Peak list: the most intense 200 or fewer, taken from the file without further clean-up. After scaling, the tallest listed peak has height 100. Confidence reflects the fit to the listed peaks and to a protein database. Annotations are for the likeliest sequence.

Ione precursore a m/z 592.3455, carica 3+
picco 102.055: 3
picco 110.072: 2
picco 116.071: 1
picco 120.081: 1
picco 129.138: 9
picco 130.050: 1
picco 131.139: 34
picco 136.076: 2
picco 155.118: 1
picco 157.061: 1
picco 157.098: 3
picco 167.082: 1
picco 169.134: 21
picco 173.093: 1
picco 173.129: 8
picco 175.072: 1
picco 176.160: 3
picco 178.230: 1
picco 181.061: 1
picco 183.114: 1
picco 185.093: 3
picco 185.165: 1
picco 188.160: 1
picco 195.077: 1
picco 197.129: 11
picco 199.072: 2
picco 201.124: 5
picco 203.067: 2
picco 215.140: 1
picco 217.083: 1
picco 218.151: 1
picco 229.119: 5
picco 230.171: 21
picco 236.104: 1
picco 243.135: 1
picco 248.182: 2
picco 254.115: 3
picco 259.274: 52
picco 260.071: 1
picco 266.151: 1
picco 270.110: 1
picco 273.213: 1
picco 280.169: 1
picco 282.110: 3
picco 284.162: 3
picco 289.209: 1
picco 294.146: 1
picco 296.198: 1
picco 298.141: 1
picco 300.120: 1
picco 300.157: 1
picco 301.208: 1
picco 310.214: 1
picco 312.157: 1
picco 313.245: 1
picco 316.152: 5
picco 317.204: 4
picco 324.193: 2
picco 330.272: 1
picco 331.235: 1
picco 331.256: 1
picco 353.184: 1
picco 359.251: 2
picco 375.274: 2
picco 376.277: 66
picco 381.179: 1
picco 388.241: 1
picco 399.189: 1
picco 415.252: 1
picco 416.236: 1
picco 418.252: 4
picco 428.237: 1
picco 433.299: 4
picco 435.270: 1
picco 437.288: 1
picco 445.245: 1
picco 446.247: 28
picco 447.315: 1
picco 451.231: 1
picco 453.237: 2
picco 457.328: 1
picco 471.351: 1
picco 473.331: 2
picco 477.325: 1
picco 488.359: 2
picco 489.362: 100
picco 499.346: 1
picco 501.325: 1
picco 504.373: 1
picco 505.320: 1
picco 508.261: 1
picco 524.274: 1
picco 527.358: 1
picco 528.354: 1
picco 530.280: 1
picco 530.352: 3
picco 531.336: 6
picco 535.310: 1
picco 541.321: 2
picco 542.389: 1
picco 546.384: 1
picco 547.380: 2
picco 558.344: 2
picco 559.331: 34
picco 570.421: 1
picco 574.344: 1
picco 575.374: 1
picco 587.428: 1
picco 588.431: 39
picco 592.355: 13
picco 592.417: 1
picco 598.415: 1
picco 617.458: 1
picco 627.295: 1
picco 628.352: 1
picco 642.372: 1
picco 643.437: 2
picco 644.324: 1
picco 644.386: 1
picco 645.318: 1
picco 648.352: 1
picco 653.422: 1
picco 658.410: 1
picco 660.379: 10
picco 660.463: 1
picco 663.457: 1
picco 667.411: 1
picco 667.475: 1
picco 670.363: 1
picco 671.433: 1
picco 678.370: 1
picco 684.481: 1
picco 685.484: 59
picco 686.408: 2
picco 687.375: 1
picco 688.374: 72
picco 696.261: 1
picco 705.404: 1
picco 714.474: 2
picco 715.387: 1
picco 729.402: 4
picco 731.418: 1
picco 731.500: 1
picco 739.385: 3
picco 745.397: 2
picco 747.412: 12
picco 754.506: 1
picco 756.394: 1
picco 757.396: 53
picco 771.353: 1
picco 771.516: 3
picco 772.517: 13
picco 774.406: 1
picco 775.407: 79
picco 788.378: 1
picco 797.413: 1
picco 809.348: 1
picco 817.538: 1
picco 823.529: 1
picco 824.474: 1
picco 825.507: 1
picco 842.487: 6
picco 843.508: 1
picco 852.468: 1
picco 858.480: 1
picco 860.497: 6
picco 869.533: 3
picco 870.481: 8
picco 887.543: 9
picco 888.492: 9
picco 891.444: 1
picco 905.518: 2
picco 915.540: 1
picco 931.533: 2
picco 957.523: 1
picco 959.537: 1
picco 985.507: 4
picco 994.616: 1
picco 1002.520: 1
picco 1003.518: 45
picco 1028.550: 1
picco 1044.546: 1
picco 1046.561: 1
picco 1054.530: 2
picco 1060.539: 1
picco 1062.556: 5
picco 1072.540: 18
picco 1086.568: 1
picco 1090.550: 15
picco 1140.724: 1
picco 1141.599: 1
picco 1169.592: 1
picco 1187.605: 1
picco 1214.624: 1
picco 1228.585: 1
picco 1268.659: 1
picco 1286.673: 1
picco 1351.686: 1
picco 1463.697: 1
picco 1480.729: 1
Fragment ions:
| m/z | ion |
|---|---|
| 376.277 | y1 +K(tmt) |
| 489.362 | y2 +I |
| 588.431 | y3 +V |
| 685.484 | y4 +P |
| 772.517 | y5 +S |
| 887.543 | y6 +D |
| 317.204 | b1 +(tmt)-S |
| 446.247 | b2 +E |
| 559.331 | b3 +L |
| 688.374 | b4 +E |
| 775.407 | b5 +S |
| 888.492 | b6 +I |
| 1003.518 | b7 +D |
| 1090.550 | b8 +S |
| 1187.605 | b9 +P |
| 1286.673 | b10 +V |
| 359.251 | y1-NH3 |
| 471.351 | y2-H2O |
| 570.421 | y3-H2O |
| 667.475 | y4-H2O |
| 754.506 | y5-H2O |
| 869.533 | y6-H2O |
| 435.270 | y6-H2O^2+ |
| 428.237 | b2-H2O |
| 541.321 | b3-H2O |
| 670.363 | b4-H2O |
| 757.396 | b5-H2O |
| 870.481 | b6-H2O |
| 985.507 | b7-H2O |
| 1072.540 | b8-H2O |
| 1169.592 | b9-H2O |
| 1268.659 | b10-H2O |
| 289.209 | a1 |
| 418.252 | a2 |
| 531.336 | a3 |
| 660.379 | a4 |
| 747.412 | a5 |
| 860.497 | a6 |
| 1062.556 | a8 |
| 157.098 | SP-CO internal |
| 167.082 | SP-H2O internal |
| 169.134 | PV-CO internal |
| 173.129 | SI-CO internal |
| 175.072 | DS-CO internal |
| 183.114 | SI-H2O internal |
| 185.093 | SP internal |
| 197.129 | PV internal |
| 199.072 | ES-H2O internal |
| 201.124 | SI internal |
| 203.067 | DS internal |
| 215.140 | EL-CO internal |
| 217.083 | ES internal |
| 229.119 | ID internal |
| 243.135 | EL internal |
| 266.151 | SPV-H2O internal |
| 282.110 | DSP-H2O internal |
| 284.162 | SPV internal |
| 298.141 | SID-H2O internal |
| 300.120 | DSP internal |
| 310.214 | PVI internal |
| 316.152 | SID internal |
| 399.189 | DSPV internal |
| 102.055 | Imm-E |
| 230.171 | cleaved tag |
| 129.138 | tag reporter |
| 131.139 | tag reporter |
Sequence: (tmt)-SELESIDSPVIK(tmt) (confidence 0.99)
Molecular formula: C73[13C]8H137N15[15N]2O26
Calculated monoisotopic mass: 1774.0130 Da
Share of listed intensity explained: 81%
Bonds covered: 11 of 11
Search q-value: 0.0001
From protein: Ornithine aminotransferase (rocD, P38021)
Position in protein: 324-335
Taxon: Bacillus subtilis
Neutral mass: 1774.015 Da

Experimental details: Source species: Bacillus subtilis PY79. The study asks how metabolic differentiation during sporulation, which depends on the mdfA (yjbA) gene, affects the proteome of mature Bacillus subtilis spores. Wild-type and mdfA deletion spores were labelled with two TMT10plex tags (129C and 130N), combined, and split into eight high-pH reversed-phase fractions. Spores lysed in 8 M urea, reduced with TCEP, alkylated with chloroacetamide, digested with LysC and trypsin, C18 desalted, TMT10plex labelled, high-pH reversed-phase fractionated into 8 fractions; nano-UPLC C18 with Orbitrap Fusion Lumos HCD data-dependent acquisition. Sample details: strain: PY79; material: mature spores; extract: high pH reversed-phase peptide fraction; fraction: 3. Protease for the digest: trypsin.